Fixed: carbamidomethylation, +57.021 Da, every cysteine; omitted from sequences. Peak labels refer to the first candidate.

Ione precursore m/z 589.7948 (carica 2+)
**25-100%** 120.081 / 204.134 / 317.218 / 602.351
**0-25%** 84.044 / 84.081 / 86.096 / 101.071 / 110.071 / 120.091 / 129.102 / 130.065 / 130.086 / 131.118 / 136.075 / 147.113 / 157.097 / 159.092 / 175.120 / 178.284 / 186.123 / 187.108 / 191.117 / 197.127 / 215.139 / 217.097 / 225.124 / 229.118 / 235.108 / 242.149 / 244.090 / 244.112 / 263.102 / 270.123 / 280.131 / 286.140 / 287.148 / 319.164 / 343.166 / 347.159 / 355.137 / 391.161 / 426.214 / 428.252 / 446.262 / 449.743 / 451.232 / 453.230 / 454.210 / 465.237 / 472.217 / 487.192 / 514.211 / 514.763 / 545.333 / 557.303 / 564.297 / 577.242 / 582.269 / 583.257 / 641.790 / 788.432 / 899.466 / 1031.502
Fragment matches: 147.11: y1 +K | 204.13: y2 +G | 317.22: y3 +L | 446.26: y4 +E | 545.33: y5 +V | 602.35: y6 +G | 788.43: y7 +W | 263.10: b2 +FD | 391.16: b3 +Q | 577.24: b4 +W | 129.10: y1-H2O | 130.09: y1-NH3 | 186.12: y2-H2O | 187.11: y2-NH3 | 428.25: y4-H2O | 899.47: y8-NH3 | 449.74: y8-H2O(2+) | 235.11: a2 | 157.10: int(GV) | 229.12: int(VE) | 286.14: int(GVE) | 472.22: int(WGVE) | 487.19: int(DQWG) | 84.04: Imm-E-H2O | 84.08: Imm-K-NH3 | 86.10: Imm-L/I | 101.07: Imm-Q | 120.08: Imm-F | 159.09: Imm-W
Suggested sequence: FDQWGVELGK 99%
Modifications: none
Precursor error: -1.5 ppm
Matched intensity: 74%
Observed mass: 1177.575 Da
Peptide ends: one end was not made by the enzyme
Stretches of unproven order: F1-D2

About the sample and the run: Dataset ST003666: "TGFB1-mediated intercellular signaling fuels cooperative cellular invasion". The sample was sourced from Homo sapiens. Recorded for this sample: material: conditioned medium; strain: follower subpopulation. Digest: trypsin. The fragmentation method was HCD, and the measurements were made on Thermo Orbitrap Fusion Lumos Tribrid.